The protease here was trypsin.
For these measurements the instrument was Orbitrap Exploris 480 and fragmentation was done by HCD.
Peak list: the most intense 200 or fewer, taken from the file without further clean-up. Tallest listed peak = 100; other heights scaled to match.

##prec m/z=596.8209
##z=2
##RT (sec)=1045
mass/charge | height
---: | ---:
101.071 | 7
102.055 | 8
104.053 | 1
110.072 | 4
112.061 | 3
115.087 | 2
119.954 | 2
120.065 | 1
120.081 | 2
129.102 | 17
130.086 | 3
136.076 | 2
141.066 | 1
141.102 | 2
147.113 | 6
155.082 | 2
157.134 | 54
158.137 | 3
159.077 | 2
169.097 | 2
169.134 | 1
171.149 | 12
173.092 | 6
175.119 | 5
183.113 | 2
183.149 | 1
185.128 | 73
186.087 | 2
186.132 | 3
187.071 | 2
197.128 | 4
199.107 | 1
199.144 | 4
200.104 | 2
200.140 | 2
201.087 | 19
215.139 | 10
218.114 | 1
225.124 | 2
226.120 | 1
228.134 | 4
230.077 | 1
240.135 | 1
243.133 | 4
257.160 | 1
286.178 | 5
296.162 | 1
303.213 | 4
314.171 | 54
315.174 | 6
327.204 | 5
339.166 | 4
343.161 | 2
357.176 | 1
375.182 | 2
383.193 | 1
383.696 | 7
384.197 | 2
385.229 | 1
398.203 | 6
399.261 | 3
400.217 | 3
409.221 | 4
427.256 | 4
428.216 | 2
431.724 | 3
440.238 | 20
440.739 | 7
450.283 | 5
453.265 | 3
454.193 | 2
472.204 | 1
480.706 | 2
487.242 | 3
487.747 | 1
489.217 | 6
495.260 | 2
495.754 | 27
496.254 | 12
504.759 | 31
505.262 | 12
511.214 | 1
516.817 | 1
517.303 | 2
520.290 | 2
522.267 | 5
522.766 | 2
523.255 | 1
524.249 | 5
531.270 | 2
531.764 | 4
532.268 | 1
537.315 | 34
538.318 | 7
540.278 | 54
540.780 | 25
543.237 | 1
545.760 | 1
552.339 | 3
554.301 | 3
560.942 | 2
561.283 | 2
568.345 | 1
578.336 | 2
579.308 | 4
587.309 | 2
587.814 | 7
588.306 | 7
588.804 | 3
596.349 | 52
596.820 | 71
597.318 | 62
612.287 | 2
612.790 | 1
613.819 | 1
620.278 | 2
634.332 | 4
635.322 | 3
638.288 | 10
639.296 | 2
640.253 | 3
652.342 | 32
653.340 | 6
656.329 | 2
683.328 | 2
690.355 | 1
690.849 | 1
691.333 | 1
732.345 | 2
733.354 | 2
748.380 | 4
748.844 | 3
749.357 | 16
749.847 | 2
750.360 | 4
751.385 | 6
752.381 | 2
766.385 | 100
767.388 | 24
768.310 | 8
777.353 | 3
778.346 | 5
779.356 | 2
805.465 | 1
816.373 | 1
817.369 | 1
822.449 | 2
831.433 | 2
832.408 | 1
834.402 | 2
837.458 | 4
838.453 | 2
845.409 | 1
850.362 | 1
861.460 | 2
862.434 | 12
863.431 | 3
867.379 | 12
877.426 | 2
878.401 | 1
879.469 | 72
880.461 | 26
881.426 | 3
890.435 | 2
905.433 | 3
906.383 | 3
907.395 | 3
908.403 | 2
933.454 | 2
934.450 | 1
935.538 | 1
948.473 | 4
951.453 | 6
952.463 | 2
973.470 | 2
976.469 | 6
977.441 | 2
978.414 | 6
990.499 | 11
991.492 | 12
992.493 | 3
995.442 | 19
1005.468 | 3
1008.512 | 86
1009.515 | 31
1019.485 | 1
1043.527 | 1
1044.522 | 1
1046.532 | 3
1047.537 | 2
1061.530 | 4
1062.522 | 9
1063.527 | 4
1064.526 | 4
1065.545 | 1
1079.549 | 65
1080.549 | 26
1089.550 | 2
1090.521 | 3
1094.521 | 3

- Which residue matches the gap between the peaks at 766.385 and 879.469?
  A gap of 113.084 fits leucine or isoleucine (L/I), residue mass 113.084.

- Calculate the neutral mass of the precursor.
  Neutral mass: 1191.627 Da; formula: (m/z − 1.00728) × 2.

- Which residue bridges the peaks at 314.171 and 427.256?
  Gap: 113.085 | Match: leucine or isoleucine (L/I) | Residue mass: 113.084

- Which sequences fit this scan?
  IAELNDSFRK
Estimated probability: 0.99

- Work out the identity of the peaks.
  102.055 is immonium E, 120.081 is immonium F, 129.102 is y1-H2O, 130.086 is y1-NH3, 147.113 is y1, 157.134 is a2, 158.137 is a2 isotope, 173.092 is internal-AE-CO, 185.128 is b2, 186.132 is b2 isotope, 200.140 is internal-LN-CO, 201.087 is internal-AE, 215.139 is internal-EL-CO, 225.124 is internal-EL-H2O, 228.134 is internal-LN, 230.077 is internal-ND, 243.133 is internal-EL, 286.178 is a3, 296.162 is b3-H2O, 303.213 is y2, 314.171 is b3, 315.174 is b3 isotope, 339.166 is internal-ELN-H2O, 343.161 is internal-LND, 357.176 is internal-ELN, 375.182 is y6-NH3^2, 383.696 is y6^2, 384.197 is y6^2 isotope, 399.261 is a4, 427.256 is b4, 428.216 is internal-AELN, 431.724 is y7-NH3^2, 440.238 is y7^2, 440.739 is y7^2 isotope, 450.283 is y3, 472.204 is internal-ELND, 495.754 is y8-H2O^2, 496.254 is y8-H2O^2 isotope, 504.759 is y8^2, 505.262 is y8^2 isotope, 520.290 is y4-NH3, 531.270 is y9-H2O^2, 531.764 is y9-NH3^2, 532.268 is y9-NH3^2 isotope, 537.315 is y4, 538.318 is y4 isotope, 540.278 is y9^2, 540.780 is y9^2 isotope, 587.814 is precursor-H2O^2, 588.306 is precursor-NH3^2, 588.804 is precursor-NH3^2 isotope, 596.820 is precursor^2, 597.318 is precursor^2 isotope, 634.332 is y5-H2O, 652.342 is y5, 653.340 is y5 isotope, 656.329 is b6, 748.380 is y6-H2O, 749.357 is y6-NH3, 750.360 is y6-NH3 isotope, 766.385 is y6, 767.388 is y6 isotope, 861.460 is y7-H2O, 862.434 is y7-NH3, 863.431 is y7-NH3 isotope, 879.469 is y7, 990.499 is y8-H2O, 991.492 is y8-NH3, 992.493 is y8-NH3 isotope, 1008.512 is y8, 1009.515 is y8 isotope, 1046.532 is b9, 1047.537 is b9 isotope, 1061.530 is y9-H2O, 1062.522 is y9-NH3, 1063.527 is y9-NH3 isotope, 1064.526 is y9-NH3 2nd isotope, 1079.549 is y9, 1080.549 is y9 isotope